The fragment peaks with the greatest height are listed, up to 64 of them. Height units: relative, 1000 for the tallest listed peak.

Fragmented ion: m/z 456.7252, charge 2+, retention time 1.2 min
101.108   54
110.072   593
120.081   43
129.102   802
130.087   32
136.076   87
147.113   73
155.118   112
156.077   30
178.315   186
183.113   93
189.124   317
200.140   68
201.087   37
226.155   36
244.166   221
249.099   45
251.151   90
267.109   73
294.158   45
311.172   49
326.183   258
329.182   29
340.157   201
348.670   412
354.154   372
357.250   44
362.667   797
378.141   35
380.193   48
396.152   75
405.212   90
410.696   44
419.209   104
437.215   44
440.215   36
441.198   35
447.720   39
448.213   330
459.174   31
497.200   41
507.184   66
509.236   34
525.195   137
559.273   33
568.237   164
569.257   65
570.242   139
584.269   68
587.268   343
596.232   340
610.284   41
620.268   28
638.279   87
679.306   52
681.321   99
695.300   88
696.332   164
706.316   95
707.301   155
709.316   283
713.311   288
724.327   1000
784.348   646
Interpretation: KAEEEHLG - 0.99
Precursor error: +1.1 ppm
Intensity explained: 66%
From protein: Ceruloplasmin (CP, P00450)
Protein's organism: Homo sapiens
Precursor neutral mass: 911.436 Da
Order not fixed by the main ion series: none
Fragment ions: 101.108 = a1+ | 110.072 = H immonium | 183.113 = b2-NH3+ | 189.124 = y2+ | 200.140 = b2+ | 201.087 = AE internal | 249.099 = EH-H2O internal | 251.151 = HL internal | 267.109 = EH internal | 311.172 = b3-H2O+ | 326.183 = y3+ | 329.182 = b3+ | 354.154 = b6-NH3++ | 362.667 = b6++ | 378.141 = EEH-H2O internal | 380.193 = EHL internal | 396.152 = EEH internal | 410.696 = b7-NH3++ | 419.209 = b7++ | 437.215 = y4-H2O+ | 440.215 = b4-H2O+ | 441.198 = b4-NH3+ | 447.720 = prec-H2O++ | 448.213 = prec-NH3++ | 459.174 = AEEE internal | 509.236 = EEHL internal | 525.195 = EEEH internal | 559.273 = a5+ | 569.257 = b5-H2O+ | 570.242 = b5-NH3+ | 584.269 = y5+ | 587.268 = b5+ | 695.300 = y6-H2O+ | 696.332 = a6+ | 706.316 = b6-H2O+ | 707.301 = b6-NH3+ | 713.311 = y6+ | 724.327 = b6+ | 784.348 = y7+

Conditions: This sample is of Homo sapiens origin. Experimental condition: method: Orbitrap Fusion Lumos, trypsin digest, EThcD. Protein digestion was performed with trypsin. Fragmentation technique: HCD.